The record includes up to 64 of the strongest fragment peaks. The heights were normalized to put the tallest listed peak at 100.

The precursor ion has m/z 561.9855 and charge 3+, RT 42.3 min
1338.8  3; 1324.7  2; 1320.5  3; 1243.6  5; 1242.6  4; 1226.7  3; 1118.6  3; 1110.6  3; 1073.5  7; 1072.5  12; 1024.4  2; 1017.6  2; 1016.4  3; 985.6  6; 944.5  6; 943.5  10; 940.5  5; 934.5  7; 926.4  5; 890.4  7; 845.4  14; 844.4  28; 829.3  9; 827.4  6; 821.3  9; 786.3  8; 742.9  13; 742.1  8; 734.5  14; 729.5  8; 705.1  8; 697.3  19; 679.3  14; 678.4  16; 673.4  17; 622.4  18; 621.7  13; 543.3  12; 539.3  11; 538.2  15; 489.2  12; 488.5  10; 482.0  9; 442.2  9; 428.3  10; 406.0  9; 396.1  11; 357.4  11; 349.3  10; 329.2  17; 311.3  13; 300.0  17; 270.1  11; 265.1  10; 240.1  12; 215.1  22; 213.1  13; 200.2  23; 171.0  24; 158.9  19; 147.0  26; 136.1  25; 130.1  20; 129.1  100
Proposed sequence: AKELGLEVFHAGTALK
Certainty: confident
Precursor mass error: -0.5 ppm | Matched intensity: 48% | Bonds covered: 10 of 15 | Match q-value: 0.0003 | Order not fixed by the main ion series: A1-K2, H10-A11, G12-L15
Assigned peaks: 129.1 (y1-H2O), 147.0 (y1), 200.2 (b2), 311.3 (b3-H2O), 329.2 (b3), 349.3 (y7 2+), 396.1 (y11 3+), 442.2 (b4), 489.2 (y5), 543.3 (y6-NH3), 621.7 (y12 2+), 678.4 (y13 2+), 697.3 (y7), 742.9 (y14 2+), 827.4 (y8-NH3), 844.4 (y8), 845.4 (y8 isotope), 926.4 (y9-NH3), 943.5 (y9), 944.5 (y9 isotope), 1072.5 (y10), 1073.5 (y10 isotope), 1242.6 (y12), 1338.8 (y13-NH3)

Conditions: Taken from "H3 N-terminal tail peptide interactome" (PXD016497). This sample is of Xenopus laevis origin. Sample details: material: egg extract; extract: biotinylated H3.3 N-terminal tail peptide pull-down, streptavidin beads. Proteolysis: trypsin. The fragmentation method was HCD, and the measurements were made on Orbitrap Fusion. The fragment scans are low resolution (about ±0.5 m/z).